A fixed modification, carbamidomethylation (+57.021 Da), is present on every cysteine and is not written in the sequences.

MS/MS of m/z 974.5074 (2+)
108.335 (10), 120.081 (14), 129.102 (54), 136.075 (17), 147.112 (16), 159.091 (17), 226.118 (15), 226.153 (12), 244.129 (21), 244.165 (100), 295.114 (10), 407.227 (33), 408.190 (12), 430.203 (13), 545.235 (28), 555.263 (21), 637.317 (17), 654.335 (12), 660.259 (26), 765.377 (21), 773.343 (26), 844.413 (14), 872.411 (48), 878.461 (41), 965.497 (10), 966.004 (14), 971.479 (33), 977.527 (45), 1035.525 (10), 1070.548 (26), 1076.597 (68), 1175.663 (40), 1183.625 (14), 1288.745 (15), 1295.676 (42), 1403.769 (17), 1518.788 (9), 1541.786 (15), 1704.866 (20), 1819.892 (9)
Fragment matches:
  244.165 y2
  1076.597 y9
  129.102 y1-H2O
  872.411 b7
  977.527 y8
  878.461 y7
  1175.663 y10
  407.227 y3
  971.479 b8
  545.235 b4
  660.259 b5
  773.343 b6
  1070.548 b9
  765.377 y6
  244.129 b2
  1403.769 y12
  136.075 Y immonium
  637.317 y5
  159.091 W immonium
  147.112 y1
  1541.786 b13
  226.118 b2-H2O
  1288.745 y11
  844.413 b14-NH3++
  966.004 prec-H2O++ 13C
  1183.625 b10
  430.203 b3
  226.153 y2-H2O
  965.497 prec-H2O++
  1819.892 y15
  1518.788 y13
Rank 1: KDWDDLVVVLQTEYPK (99%)
Precursor mass error: +0.7 ppm
Explained intensity: 85%
Protein's organism: Marchantia polymorpha
Neutral mass: 1947.000 Da

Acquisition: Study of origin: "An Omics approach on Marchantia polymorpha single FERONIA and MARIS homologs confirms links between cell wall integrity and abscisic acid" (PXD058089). The sample originates from Marchantia polymorpha. Experimental condition: run type: fraction series; material: thallus with rhizoids; pooled conditions: Tak-1, Tak-2, Mpfer-1, Mpmri-1; extract: strong cation exchange fractionation; fraction: SCX fraction 8. enzyme=trypsin. Peptides were fragmented with HCD and the spectra were recorded on Q Exactive Plus.